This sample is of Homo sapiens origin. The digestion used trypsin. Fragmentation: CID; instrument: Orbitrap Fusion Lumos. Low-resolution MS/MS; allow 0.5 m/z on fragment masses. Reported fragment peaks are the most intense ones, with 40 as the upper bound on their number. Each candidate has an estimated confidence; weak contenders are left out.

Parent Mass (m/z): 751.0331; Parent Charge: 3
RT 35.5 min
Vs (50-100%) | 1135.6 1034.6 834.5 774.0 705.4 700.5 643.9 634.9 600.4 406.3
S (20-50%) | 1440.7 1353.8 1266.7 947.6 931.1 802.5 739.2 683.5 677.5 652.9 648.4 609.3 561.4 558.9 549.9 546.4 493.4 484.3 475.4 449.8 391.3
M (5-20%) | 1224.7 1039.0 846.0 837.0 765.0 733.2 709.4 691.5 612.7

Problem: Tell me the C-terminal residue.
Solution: R (arginine).

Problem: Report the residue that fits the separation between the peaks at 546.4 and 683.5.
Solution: The two peaks differ by 137.1; this matches histidine (H), residue mass 137.1.

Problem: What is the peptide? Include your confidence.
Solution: (tmt)-SAASHQSSMTSLEGSGISER
Match confidence: confident, 99%

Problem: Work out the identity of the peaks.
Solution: 391.3 y3 +SER, 561.4 y5 +GI, 648.4 y6 +S, 705.4 y7 +G, 834.5 y8 +E, 947.6 y9 +L, 1034.6 y10 +S, 1135.6 y11 +T, 1266.7 y12 +M, 1353.8 y13 +S, 677.5 y13²⁺, 1440.7 y14 +S, 546.4 b4, 683.5 b5 +H, 406.3 b6²⁺ +Q, 449.8 b7²⁺ +S, 493.4 b8²⁺ +S, 558.9 b9²⁺ +M, 609.3 b10²⁺ +T, 652.9 b11²⁺ +S, 709.4 b12²⁺ +L, 774.0 b13²⁺ +E, 802.5 b14²⁺ +G, 846.0 b15²⁺ +S, 931.1 b17²⁺ +GI, 1039.0 b19²⁺ +SE, 600.4 b10-H2O²⁺, 643.9 b11-H2O²⁺, 700.5 b12-H2O²⁺, 765.0 b13-H2O²⁺, 837.0 b15-H2O²⁺

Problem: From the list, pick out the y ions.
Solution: y3, y5, y6, y7, y8, y9, y10, y11, y12, y13 and y14.

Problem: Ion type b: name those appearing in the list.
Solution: b4, b5, b6, b7, b8, b9, b10, b11, b12, b13, b14, b15, b17 and b19.

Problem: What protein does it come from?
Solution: Microtubule organization protein AKNA (AKNA, Q7Z591), residues 879 to 898.

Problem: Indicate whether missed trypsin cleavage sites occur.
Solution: Missed sites: 0.